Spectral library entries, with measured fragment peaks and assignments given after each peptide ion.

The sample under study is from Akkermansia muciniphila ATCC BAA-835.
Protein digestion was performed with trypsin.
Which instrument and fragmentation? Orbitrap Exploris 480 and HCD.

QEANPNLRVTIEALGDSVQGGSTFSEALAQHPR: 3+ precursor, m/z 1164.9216
101.071 ... 13 <a1>
129.478 ... 13
129.516 ... 16
228.133 ... 15 <int(NL)>
258.108 ... 23 <b2>
272.172 ... 96 <y2>
299.172 ... 13
329.145 ... 20 <b3>
409.230 ... 65 <y3>
425.177 ... 13 <b4-H2O>
443.189 ... 24 <b4>
537.292 ... 31 <y4>
608.327 ... 61 <y5>
674.855 ... 13 <b12-NH3++>
683.361 ... 17 <b12++>
709.873 ... 13 <b13-H2O++>
710.368 ... 25 <b13-NH3++>
718.877 ... 30 <b13++>
721.413 ... 30 <y6>
729.361 ... 23 <y14++>
775.925 ... 14
784.880 ... 18 <y15-NH3++>
785.378 ... 25 <y15-NH3++ iso1>
792.450 ... 36 <y7>
793.410 ... 30
793.889 ... 25
843.434 ... 15
852.444 ... 12 <b16-H2O++>
852.946 ... 17 <b16-NH3++>
861.447 ... 13 <b16++>
861.945 ... 21 <b16++ iso1>
886.444 ... 20 <y17++>
886.942 ... 31 <y17++ iso1>
895.957 ... 27 <b17-H2O++>
896.455 ... 34 <b17-NH3++>
904.958 ... 17 <b17++>
921.495 ... 26 <y8>
945.993 ... 16 <b18-NH3++>
972.469 ... 14 <y19++>
972.970 ... 19 <y19++ iso1>
1008.526 ... 62 <y9>
1018.520 ... 13 <b19++>
1029.511 ... 16
1079.561 ... 16
1123.588 ... 12 <b10>
1129.557 ... 13
1153.581 ... 33
1155.590 ... 40 <y10>
1156.588 ... 40 <y10 iso1>
1159.252 ... 100 <p-NH3+++>
1236.658 ... 25 <b11>
1256.639 ... 30 <y11>
1343.662 ... 22 <y12>
1365.694 ... 20 <b12>
1400.689 ... 21 <y13>
1401.696 ... 21 <y13 iso1>
1427.195 ... 20
1436.750 ... 15 <b13>
1437.762 ... 16 <b13 iso1>
1457.719 ... 68 <y14>
1526.286 ... 35
1549.836 ... 16 <b14>
1585.768 ... 38 <y15>
1586.771 ... 49 <y15 iso1>
Confidence: 0.99